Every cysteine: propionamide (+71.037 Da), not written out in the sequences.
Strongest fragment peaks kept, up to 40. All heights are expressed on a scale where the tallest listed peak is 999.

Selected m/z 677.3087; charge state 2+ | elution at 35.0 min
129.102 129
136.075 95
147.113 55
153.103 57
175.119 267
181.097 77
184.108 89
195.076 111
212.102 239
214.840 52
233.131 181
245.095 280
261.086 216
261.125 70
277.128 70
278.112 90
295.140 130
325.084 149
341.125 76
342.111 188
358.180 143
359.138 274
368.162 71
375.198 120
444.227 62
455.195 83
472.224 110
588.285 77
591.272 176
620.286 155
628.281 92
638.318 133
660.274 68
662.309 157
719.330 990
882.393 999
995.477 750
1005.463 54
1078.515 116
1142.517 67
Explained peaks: 136.075 Imm-Y | 175.119 y1 | 184.108 a2 | 195.076 b2-NH3 | 212.102 b2 | 233.131 internal M[+15.9949]L-CO | 245.095 internal PM[+15.9949] | 261.125 internal M[+15.9949]L | 295.140 b3-CH4SO | 341.125 b3-H2O | 342.111 b3-NH3 | 358.180 internal PM[+15.9949]L | 359.138 b3 | 375.198 y3 | 444.227 a4 | 455.195 b4-NH3 | 472.224 b4 | 588.285 y11-CH4SO++ | 591.272 y5 | 620.286 y11++ | 662.309 y6 | 719.330 y7 | 882.393 y8 | 995.477 y9 | 1078.515 y10-CH4SO | 1142.517 y10
Suggested sequence: NPM[+15.9949]LYGASEAER
Confidence: almost certain
PTMs: oxidation on M3; Elemental formula: C56H88N16O21S; Calculated mass: 1352.6031 Da; Precursor error: -0.2 ppm; Intensity explained: 82%; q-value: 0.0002; Measured neutral mass: 1352.603 Da

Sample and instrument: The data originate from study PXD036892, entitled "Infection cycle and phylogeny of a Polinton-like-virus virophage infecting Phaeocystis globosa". Peptides were produced with trypsin as the protease. Precursor fragmentation: HCD.